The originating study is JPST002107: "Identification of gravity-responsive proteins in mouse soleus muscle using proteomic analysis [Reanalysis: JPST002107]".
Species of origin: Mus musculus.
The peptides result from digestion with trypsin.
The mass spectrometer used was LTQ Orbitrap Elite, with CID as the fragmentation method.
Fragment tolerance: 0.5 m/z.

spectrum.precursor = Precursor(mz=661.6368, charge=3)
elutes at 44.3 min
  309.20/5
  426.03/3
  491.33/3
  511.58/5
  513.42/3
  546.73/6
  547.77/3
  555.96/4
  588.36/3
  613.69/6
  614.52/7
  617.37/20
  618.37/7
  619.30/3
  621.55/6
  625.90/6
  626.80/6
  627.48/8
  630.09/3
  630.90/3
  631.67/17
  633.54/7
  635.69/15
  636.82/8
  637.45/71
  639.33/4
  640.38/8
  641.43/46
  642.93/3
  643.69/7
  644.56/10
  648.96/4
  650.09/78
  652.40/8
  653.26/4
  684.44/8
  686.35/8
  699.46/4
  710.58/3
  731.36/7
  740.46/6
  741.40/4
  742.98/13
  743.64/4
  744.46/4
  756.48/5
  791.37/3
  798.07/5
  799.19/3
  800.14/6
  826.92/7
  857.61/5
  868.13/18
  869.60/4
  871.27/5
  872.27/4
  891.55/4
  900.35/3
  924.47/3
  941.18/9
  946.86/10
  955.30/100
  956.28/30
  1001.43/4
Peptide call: (+57.02)-SPFPVHVAEAC(+57.02)NPNAC(+57.02)R
Probability correct: 0.35
Not ruled out: another sequence or form - 0.65
Annotated peaks:
ion	m/z
y5	617.37
y6 +N	731.36
y11(2+)	631.67
y5 iso1	618.37